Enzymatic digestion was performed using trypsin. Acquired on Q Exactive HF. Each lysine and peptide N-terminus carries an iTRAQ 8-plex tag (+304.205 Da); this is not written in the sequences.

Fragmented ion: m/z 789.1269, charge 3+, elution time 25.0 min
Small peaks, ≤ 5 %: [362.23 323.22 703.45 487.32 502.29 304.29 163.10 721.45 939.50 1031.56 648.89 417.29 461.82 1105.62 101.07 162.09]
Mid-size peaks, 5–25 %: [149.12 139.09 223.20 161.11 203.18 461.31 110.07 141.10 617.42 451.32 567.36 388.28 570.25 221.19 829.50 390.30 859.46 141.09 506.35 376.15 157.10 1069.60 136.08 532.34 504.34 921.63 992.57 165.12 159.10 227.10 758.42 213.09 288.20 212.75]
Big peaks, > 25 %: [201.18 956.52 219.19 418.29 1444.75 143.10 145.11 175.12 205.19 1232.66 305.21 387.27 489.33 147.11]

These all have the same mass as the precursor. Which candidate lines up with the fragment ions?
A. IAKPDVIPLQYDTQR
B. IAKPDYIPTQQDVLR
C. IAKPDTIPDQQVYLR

Option B: IAKPDYIPTQQDVLR. b and y ions matched in the spectrum: 7 for A, 15 for B and 8 for C.

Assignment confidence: firm
Interpreted peaks: 956.52 -> y(8); 418.29 -> b(1); 1444.75 -> y(12); 175.12 -> y(1); 1232.66 -> y(10); 305.21 -> whole tag; 387.27 -> y(3); 489.33 -> b(2); 567.36 -> b(5)(2+); 570.25 -> internal PTQQD; 390.30 -> a(1); 859.46 -> y(7); 376.15 -> internal PDY; 1069.60 -> y(9); 136.08 -> immonium Y; 921.63 -> b(3); 758.42 -> y(6); 288.20 -> y(2); 502.29 -> y(4); 939.50 -> y(8)-17; 648.89 -> b(6)(2+); 101.07 -> immonium Q